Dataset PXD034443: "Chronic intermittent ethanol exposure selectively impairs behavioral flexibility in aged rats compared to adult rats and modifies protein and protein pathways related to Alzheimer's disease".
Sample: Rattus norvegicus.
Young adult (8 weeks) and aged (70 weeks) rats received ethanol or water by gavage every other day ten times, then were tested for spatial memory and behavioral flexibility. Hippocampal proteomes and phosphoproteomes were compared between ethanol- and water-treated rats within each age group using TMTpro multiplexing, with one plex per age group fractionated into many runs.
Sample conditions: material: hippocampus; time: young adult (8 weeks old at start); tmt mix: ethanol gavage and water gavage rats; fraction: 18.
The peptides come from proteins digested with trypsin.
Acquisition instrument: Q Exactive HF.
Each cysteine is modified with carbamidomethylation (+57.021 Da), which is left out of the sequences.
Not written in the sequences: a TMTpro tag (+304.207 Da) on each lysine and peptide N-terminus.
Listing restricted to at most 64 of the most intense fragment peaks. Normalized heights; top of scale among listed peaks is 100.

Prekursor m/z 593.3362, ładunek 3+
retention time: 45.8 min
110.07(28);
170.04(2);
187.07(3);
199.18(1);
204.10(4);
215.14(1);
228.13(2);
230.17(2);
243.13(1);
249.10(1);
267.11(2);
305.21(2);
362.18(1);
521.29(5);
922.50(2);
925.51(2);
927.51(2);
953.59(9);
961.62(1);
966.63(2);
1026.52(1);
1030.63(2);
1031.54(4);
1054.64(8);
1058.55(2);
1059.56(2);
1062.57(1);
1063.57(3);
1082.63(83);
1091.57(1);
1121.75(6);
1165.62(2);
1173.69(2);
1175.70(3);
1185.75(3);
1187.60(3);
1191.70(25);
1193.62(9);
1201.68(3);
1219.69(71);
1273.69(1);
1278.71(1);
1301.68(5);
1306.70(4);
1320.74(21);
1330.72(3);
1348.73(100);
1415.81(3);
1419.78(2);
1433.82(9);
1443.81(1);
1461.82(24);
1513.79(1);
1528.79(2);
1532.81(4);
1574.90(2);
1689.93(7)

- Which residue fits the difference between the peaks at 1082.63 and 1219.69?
  gap=137.06; residue=histidine (H); residue mass=137.06

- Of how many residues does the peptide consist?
  Residues: 10.

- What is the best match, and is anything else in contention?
  1. TDKEHELLNA: almost certain, 99%

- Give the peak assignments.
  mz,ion
204.10,y2 +NA
521.29,b2 +TD
953.59,b3 +K
1082.63,b4 +E
1219.69,b5 +H
1348.73,b6 +E
1461.82,b7 +L
1574.90,b8 +L
187.07,y2-NH3
1201.68,b5-H2O
1330.72,b6-H2O
1443.81,b7-H2O
1054.64,a4
1191.70,a5
1320.74,a6
1433.82,a7
215.14,int(EL-CO)
228.13,int(LN)
243.13,int(EL)
249.10,int(EH-H2O)
267.11,int(EH)
110.07,immonium H
305.21,tag ion

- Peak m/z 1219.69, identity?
  The identity of the m/z 1219.69 peak is b5: the first 5 residues (TDKEH), charge 1+.

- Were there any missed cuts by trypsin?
  Yes, 1: after K3.

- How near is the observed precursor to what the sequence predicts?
  The calculated value is m/z 593.3362, and the resulting error is 0.0 ppm.